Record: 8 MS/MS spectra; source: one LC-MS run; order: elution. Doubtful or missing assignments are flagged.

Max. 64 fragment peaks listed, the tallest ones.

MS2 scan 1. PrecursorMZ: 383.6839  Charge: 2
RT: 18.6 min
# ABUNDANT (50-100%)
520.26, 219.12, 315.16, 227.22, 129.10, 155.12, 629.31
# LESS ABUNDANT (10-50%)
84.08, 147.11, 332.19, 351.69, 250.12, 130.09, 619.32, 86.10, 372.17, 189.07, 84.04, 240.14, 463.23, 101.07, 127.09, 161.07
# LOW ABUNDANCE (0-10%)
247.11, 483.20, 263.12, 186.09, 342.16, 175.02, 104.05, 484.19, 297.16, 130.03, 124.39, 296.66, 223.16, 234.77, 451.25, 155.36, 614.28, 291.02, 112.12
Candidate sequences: unidentified

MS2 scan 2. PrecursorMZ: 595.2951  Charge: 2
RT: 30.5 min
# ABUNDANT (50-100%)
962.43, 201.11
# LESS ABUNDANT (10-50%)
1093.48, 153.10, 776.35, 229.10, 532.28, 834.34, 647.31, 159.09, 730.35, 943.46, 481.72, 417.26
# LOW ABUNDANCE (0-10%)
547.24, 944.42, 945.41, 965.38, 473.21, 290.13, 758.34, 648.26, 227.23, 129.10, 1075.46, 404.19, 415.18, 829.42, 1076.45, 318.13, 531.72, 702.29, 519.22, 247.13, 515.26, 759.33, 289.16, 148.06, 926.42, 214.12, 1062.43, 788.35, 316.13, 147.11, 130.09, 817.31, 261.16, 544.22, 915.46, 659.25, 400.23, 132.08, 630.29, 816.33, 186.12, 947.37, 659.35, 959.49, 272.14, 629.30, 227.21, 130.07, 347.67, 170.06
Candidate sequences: no confident match

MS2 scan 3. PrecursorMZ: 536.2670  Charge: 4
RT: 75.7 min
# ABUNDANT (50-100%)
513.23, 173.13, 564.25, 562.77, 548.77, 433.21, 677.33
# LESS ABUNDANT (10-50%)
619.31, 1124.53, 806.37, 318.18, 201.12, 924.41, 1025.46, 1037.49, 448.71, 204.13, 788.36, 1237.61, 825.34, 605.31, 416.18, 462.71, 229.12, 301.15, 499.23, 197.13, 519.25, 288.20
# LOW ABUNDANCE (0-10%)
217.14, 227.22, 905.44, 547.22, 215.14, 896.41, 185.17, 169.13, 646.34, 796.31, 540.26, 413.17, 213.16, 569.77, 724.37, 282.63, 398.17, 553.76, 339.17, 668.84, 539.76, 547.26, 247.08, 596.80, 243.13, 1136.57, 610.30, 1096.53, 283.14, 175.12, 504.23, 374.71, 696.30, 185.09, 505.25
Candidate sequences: no reliable match

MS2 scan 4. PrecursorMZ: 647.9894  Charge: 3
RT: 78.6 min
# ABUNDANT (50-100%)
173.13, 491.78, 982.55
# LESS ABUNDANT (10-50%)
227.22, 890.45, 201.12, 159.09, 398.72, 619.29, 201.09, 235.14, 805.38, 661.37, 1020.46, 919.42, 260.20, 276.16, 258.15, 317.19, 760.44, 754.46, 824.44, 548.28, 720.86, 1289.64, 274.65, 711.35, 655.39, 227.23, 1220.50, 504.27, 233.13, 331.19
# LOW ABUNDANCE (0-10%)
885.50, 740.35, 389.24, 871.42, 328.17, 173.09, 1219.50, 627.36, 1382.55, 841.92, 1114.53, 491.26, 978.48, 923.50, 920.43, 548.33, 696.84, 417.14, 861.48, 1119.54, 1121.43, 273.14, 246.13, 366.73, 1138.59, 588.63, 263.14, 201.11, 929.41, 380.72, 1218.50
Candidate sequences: no peptide assigned

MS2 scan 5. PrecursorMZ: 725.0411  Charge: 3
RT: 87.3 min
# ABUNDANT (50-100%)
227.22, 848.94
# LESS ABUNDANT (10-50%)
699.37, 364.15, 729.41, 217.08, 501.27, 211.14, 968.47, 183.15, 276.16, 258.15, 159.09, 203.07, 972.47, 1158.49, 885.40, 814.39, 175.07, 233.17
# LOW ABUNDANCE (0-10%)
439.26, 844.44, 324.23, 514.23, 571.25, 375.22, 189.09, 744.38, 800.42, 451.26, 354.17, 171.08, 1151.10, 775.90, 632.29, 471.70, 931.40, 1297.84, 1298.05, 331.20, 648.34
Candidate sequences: {"TDFIPLLDNDGKDPGTVVEK": "fairly high"}
Fragment annotation: 848.94 = y16++, 364.15 = b3, 729.41 = y7, 217.08 = b2, 276.16 = y2, 258.15 = y2-H2O, 439.26 = internal-PLLD, 844.44 = y8, 324.23 = internal-IPL, 375.22 = y3, 189.09 = a2, 800.42 = y15++

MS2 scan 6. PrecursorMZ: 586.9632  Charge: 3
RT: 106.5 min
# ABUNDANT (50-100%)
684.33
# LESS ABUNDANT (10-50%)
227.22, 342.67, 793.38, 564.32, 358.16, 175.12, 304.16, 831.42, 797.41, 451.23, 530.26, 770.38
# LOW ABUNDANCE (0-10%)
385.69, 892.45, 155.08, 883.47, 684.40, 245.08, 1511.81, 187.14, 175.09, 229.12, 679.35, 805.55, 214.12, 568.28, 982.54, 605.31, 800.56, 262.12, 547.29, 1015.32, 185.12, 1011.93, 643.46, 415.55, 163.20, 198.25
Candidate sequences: {"IDEIVNFMLPGPEER": "high"}
Fragment annotation: 684.33 = y6, 342.67 = y6++, 358.16 = b3, 175.12 = y1, 304.16 = y2, 831.42 = b7, 797.41 = y7, 530.26 = y4, 155.08 = internal-PG, 245.08 = internal-DE, 229.12 = b2, 214.12 = internal-VN, 262.12 = internal-NF

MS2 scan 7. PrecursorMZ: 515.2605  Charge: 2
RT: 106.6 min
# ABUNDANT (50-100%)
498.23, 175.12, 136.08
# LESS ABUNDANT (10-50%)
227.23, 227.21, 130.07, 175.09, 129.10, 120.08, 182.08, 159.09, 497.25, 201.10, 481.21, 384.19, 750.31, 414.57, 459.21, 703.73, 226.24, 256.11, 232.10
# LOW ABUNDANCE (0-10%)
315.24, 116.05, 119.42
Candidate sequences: none found

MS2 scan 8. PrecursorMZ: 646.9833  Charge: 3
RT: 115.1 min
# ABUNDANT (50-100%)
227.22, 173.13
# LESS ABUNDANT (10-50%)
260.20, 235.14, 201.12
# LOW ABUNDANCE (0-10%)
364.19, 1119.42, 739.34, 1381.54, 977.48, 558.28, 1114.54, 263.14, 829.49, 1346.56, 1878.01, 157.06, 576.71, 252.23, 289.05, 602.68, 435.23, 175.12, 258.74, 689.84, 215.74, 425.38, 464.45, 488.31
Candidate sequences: unassigned

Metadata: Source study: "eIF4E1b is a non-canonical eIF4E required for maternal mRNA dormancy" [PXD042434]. Organism of origin: Danio rerio. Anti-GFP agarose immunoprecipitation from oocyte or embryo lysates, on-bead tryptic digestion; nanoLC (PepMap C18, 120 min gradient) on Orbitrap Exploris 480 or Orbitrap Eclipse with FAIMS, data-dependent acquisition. Proteins were subjected to digestion with trypsin. The experiment used HCD for fragmentation.